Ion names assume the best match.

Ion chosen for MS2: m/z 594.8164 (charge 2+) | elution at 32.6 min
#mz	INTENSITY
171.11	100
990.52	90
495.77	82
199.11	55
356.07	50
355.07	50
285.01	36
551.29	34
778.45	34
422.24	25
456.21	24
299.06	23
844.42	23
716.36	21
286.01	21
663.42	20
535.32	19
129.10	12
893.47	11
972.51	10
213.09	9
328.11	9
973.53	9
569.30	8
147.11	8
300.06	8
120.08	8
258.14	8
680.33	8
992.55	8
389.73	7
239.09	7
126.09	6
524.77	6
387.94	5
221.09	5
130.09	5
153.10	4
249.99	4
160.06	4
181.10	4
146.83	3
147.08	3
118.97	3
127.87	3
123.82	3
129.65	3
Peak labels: 147.11 = y1 | 422.24 = y3 | 535.32 = y4 | 663.42 = y5 | 778.45 = y6 | 389.73 = y6(2+) | 893.47 = y7 | 990.52 = y8 | 495.77 = y8(2+) | 199.11 = b2 | 129.10 = y1-H2O | 130.09 = y1-NH3 | 258.14 = y2-NH3 | 972.51 = y8-H2O | 181.10 = b2-H2O | 171.11 = a2 | 213.09 = PD internal | 328.11 = PDD internal | 456.21 = PDDK internal | 716.36 = PDDKLF internal | 120.08 = Imm-F
Proposed sequence: PTPDDKLFQK
Assignment confidence: 99%
Modified residues: none | Formula: C54H85N13O17 | Precursor mass error: -0.3 ppm | Share of listed intensity explained: 63% | Bonds covered: 7 of 9 | Protein: Carboxypeptidase N catalytic chain (CPN1, P15169) | Position in protein: 244-253 | Neutral mass: 1187.618 Da | Stretches of unproven order: P1-T2, F8-Q9

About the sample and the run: Source organism: Homo sapiens. Precursors were fragmented using HCD.